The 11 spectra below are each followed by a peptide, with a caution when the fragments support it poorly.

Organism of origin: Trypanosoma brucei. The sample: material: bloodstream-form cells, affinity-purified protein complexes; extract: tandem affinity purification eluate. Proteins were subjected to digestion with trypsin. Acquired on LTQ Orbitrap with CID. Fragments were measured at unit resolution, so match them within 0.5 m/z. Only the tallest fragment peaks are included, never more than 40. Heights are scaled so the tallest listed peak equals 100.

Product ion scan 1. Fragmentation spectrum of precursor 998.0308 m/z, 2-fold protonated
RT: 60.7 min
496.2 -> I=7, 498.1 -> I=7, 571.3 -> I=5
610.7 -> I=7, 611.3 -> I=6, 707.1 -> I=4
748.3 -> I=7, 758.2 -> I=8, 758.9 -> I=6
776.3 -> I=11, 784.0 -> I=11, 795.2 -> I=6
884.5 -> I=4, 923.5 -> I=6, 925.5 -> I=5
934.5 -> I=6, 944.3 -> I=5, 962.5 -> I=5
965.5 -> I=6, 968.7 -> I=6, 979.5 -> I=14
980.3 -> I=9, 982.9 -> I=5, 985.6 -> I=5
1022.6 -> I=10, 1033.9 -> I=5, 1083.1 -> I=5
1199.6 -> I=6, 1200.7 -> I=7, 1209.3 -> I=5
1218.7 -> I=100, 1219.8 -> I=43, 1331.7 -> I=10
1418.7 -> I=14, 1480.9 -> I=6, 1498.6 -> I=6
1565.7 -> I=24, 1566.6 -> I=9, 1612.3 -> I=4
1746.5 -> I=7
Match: EDAIFSLPVVQSLVTM[Oxidation]TK isolated at M+1 [99%]
Intensity explained: 63%
Organism: Trypanosoma brucei
Order not fixed by the main ion series: E1-I4, P8-V9, S12-V14, T15-K18
Peaks accounted for: y4+ (496.2) | a7+ (748.3) | b7-H2O+ (758.2) | b7+ (776.3) | y8+ (923.5) | y9+ (1022.6) | b11+ (1199.6) | y11-H2O+ (1200.7) | y11+ (1218.7) | y11+ isotope (1219.8) | y12+ (1331.7) | y13+ (1418.7) | b14-H2O+ (1480.9) | y14+ (1565.7) | y14+ isotope (1566.6)

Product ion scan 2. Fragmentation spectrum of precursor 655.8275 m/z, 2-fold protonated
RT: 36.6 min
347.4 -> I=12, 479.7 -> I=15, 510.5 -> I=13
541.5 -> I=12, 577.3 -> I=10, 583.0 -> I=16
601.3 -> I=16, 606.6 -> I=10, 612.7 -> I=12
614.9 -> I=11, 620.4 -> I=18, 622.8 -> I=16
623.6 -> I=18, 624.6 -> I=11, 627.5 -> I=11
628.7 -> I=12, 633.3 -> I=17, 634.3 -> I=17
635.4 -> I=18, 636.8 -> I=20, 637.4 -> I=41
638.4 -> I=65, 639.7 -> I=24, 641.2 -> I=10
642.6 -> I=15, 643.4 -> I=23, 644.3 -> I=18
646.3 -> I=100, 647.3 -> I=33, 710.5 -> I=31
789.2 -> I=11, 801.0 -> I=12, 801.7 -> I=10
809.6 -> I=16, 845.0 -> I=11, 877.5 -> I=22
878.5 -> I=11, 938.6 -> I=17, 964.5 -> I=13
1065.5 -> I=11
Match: ATAEQ[Deamidated]VAEYTVK [98%]
Intensity explained: 22%
Organism: Trypanosoma brucei
Order not fixed by the main ion series: T2-E4, V11-K12
Peaks accounted for: y3+ (347.4) | y4+ (510.5) | b6+ (601.3) | y11++ (620.4) | y5+ (639.7) | y6+ (710.5) | y7+ (809.6) | y8+ (938.6) | b9+ (964.5) | b10+ (1065.5)

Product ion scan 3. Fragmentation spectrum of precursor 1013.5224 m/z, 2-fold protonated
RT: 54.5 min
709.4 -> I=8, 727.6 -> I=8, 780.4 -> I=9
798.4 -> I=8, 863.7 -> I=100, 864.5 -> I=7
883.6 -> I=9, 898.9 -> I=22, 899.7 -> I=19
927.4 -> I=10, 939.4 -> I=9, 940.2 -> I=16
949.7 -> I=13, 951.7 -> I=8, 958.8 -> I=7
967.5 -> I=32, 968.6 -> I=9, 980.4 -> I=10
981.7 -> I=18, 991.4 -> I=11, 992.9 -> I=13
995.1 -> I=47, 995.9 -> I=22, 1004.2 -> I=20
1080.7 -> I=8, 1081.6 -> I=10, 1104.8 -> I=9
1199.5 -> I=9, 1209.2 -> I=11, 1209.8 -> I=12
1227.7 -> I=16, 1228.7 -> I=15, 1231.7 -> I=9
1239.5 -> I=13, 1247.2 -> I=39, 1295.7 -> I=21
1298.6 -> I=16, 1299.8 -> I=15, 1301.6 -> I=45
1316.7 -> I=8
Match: EVAPC[Carbamidomethyl]GLAFIQAWHNALK isolated at M+1 [90%]
Intensity explained: 42%
Organism: Trypanosoma brucei
Order not fixed by the main ion series: E1-V2, P4-L7, Q11-A16, L17-K18
Peaks accounted for: b7-H2O+ (709.4) | b8-H2O+ (780.4) | b8+ (798.4) | y15++ (863.7) | b16++ (883.6) | y16++ (898.9) | b9-H2O+ (927.4) | y8+ (967.5) | y8+ isotope (968.6) | prec-H2O++ (1004.2) | y9+ (1080.7) | y10+ (1227.7) | y10+ isotope (1228.7) | b12-H2O+ (1239.5) | y11+ (1298.6)

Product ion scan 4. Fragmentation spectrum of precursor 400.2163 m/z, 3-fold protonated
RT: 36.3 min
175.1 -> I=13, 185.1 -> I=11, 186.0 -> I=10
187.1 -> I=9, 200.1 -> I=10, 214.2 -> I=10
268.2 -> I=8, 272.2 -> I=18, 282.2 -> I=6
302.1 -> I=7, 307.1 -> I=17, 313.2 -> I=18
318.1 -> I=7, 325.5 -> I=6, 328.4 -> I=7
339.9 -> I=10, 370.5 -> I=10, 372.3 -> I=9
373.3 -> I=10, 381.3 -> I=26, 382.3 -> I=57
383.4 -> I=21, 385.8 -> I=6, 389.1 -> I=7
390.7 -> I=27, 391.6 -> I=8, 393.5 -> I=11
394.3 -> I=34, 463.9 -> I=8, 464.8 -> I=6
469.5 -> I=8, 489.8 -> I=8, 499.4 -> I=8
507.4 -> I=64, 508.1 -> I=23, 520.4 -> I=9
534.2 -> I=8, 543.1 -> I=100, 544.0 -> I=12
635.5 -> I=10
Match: IAGHIADFTPR isolated at M+1 [99%]
Intensity explained: 47%
Organism: Trypanosoma brucei
Order not fixed by the main ion series: G3-A6
Peaks accounted for: y1+ (175.1) | b2+ (185.1) | a3+ (214.2) | y2+ (272.2) | b6++ (282.2) | y5++ (318.1) | b7++ (339.9) | y3+ (373.3) | prec-H2O+++ (394.3) | b9++ (463.9) | y9++ (507.4) | y4+ (520.4) | y10++ (543.1) | y5+ (635.5)

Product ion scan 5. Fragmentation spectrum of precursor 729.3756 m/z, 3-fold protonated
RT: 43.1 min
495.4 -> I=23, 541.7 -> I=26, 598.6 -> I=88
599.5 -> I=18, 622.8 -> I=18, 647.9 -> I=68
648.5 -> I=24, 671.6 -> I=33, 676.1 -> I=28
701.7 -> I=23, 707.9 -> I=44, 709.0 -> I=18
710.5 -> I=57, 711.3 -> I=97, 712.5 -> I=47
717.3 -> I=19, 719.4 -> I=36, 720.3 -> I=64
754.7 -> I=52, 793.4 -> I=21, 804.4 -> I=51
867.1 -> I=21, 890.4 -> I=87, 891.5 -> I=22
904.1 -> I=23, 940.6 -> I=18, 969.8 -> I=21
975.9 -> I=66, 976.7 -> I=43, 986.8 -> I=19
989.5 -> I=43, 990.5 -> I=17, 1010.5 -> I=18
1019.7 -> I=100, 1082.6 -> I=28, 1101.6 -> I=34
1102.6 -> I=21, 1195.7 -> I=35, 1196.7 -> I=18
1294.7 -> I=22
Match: DLHTGTEKTVN[Deamidated]VTHFKETK [35%]; or DLHTGTEKTVNVTHFKETK isolated at M+1 [10%]
The 1 Da shift has two readings: isotope or deamidation.
Peaks accounted for for the first candidate: y8++ (495.4) | b10++ (541.7) | y12++ (717.3) | y7+ (890.4) | y7+ isotope (891.5) | y8+ (989.5) | y8+ isotope (990.5) | b10+ (1082.6)

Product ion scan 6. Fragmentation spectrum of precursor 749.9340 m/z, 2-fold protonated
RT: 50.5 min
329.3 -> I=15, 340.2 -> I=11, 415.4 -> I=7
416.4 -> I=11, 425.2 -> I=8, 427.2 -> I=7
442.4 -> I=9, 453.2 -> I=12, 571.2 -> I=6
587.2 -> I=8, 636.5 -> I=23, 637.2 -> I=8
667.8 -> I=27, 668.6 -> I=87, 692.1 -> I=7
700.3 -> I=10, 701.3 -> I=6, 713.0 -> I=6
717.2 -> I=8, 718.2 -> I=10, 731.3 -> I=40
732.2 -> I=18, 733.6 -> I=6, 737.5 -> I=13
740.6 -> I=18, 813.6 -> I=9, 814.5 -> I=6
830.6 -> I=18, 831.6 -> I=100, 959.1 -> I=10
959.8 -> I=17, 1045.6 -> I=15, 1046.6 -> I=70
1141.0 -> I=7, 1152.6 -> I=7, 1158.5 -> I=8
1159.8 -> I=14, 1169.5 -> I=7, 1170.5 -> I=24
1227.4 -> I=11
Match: LLLISQYPQ[Deamidated]LGPR [85%]; or LLLISQ[Deamidated]YPQLGPR [10%]
The peaks do not settle the modification site.
Intensity explained: 56%
Organism: Trypanosoma brucei
Order not fixed by the main ion series: Y7-Q9, G11-R13
Peaks accounted for for the first candidate: y3+ (329.3) | b3+ (340.2) | y7++ (416.4) | y4+ (442.4) | b4+ (453.2) | y11++ (637.2) | y6+ or b6+ (668.6) | b7-H2O+ (813.6) | y7+ (831.6) | y8+ (959.8) | y9+ (1046.6) | b10-H2O+ (1152.6) | y10+ (1159.8) | b10+ (1170.5)

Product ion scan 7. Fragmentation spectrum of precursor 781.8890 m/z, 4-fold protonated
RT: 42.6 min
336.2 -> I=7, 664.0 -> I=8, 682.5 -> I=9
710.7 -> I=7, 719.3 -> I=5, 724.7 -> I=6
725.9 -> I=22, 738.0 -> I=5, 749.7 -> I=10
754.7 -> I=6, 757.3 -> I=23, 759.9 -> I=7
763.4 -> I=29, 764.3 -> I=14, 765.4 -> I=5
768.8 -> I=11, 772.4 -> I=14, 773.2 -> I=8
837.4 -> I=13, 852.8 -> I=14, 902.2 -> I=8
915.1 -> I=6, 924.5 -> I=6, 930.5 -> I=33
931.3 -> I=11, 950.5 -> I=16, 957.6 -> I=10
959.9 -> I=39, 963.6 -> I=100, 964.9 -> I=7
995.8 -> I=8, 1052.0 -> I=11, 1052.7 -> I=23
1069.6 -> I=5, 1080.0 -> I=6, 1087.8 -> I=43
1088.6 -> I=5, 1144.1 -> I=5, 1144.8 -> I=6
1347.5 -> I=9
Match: VHVGSEDLIANADVTQHVSVVEDYDKQR isolated at M+1 [85%]
Intensity explained: 63%
Organism: Trypanosoma brucei
Order not fixed by the main ion series: V1-H2, G4-L8, T15-Q16, H17-D25, K26-R28
Peaks accounted for: b3+ (336.2) | y17+++ (664.0) | y12++ (738.0) | y20-H2O+++ (757.3) | y20+++ (763.4) | b8+ (837.4) | y14++ (852.8) | y15++ (902.2) | y25+++ (930.5) | b9+ (950.5) | y16++ (959.9) | y26+++ (963.6) | y18++ (1052.0) | y19++ (1087.8) | y20++ (1144.1) | b25++ (1347.5)

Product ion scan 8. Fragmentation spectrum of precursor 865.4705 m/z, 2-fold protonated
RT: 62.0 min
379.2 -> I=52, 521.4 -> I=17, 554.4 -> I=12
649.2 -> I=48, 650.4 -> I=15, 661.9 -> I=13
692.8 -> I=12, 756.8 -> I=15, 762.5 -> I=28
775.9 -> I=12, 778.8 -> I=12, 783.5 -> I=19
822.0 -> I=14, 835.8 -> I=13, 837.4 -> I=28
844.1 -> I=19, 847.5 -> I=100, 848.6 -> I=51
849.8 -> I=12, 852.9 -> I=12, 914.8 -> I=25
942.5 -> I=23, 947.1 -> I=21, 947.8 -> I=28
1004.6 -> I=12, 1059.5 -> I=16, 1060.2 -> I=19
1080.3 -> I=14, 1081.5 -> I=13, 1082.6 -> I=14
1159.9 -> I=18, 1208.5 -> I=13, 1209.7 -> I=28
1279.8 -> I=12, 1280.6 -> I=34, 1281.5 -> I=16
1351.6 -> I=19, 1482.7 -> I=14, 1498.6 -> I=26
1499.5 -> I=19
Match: GVQGNDVIALLQAAFGR isolated at M+1 [65%]; or GVQGNDVIALLQ[Deamidated]AAFGR [5%]
The 1 Da shift has two readings: isotope or deamidation.
Peaks accounted for for the first candidate: y3+ (379.2) | y5+ (521.4) | b6-NH3+ (554.4) | y6+ (649.2) | y7+ (762.5) | b8+ (783.5) | b9-NH3+ (837.4) | y10+ (1059.5) | b12+ (1208.5) | b13+ (1279.8)

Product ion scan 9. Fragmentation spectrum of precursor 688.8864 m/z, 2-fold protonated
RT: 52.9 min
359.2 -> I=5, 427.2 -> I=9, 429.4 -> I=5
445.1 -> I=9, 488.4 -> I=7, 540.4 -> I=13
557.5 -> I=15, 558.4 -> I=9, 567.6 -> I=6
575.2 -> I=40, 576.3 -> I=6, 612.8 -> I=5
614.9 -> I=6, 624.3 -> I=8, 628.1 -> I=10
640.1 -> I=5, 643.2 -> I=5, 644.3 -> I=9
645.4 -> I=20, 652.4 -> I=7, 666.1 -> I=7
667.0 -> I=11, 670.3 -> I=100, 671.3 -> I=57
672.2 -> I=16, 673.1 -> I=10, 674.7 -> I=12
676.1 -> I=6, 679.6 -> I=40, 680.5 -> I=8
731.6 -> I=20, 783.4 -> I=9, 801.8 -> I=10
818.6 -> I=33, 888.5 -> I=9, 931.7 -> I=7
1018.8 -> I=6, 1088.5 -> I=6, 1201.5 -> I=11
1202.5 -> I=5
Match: MLSLLSGVSEAIR isolated at M+1 [99%]
Intensity explained: 48%
Organism: Trypanosoma brucei
Order not fixed by the main ion series: M1-L4
Peaks accounted for: y3+ (359.2) | b4-H2O+ (427.2) | y4+ (488.4) | b5-H2O+ (540.4) | y11-H2O++ or y5-H2O+ (557.5) | y5+ (575.2) | y5+ isotope (576.3) | b6+ (645.4) | y6+ (674.7) | prec-H2O++ (679.6) | y7+ (731.6) | b8-H2O+ (783.4) | b8+ (801.8) | y8+ (818.6) | b9+ (888.5) | y9+ (931.7) | b11+ (1088.5) | b12+ (1201.5) | b12+ isotope (1202.5)

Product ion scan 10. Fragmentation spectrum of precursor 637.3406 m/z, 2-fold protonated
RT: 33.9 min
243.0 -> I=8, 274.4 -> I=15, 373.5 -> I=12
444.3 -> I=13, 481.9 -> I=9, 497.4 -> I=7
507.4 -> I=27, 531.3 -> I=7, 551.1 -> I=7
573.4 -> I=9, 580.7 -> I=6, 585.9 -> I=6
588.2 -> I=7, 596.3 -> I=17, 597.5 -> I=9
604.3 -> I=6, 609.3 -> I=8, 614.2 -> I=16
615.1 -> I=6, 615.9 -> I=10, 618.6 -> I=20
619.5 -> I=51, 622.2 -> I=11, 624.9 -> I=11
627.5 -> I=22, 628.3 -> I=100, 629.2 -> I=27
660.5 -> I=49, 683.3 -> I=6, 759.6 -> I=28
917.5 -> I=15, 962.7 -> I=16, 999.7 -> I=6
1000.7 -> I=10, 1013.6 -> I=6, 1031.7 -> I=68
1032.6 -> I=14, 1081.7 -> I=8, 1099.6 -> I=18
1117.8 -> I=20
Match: IQ[Deamidated]NGTVSEAVVR [80%]; or IQN[Deamidated]GTVSEAVVR [15%]
The peaks do not settle the modification site.
Organism: Trypanosoma brucei
Peaks accounted for for the first candidate: b2+ (243.0) | y2+ (274.4) | y3+ (373.5) | y4+ (444.3) | b5-H2O+ (497.4) | y10-H2O++ (507.4) | y5+ (573.4) | b6-H2O+ (596.3) | b6+ (614.2) | b6+ isotope (615.1) | prec-H2O++ (628.3) | y6+ (660.5) | b7-H2O+ (683.3) | y7+ (759.6) | y9+ (917.5) | b10+ (1000.7) | y10-H2O+ (1013.6) | y10+ (1031.7) | y10+ isotope (1032.6) | b11-H2O+ (1081.7) | b11+ (1099.6)

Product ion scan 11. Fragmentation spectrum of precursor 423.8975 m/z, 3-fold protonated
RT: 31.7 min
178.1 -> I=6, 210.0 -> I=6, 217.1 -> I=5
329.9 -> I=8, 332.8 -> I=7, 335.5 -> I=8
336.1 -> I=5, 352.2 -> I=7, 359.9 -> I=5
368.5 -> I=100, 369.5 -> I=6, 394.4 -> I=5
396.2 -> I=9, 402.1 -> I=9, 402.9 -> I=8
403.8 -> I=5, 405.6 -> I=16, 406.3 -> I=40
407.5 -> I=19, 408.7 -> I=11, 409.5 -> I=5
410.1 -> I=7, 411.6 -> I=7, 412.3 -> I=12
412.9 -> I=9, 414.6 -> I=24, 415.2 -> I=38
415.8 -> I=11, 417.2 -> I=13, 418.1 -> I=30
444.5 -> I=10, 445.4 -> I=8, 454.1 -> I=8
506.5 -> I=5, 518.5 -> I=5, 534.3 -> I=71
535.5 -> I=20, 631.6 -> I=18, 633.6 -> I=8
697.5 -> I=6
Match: unknown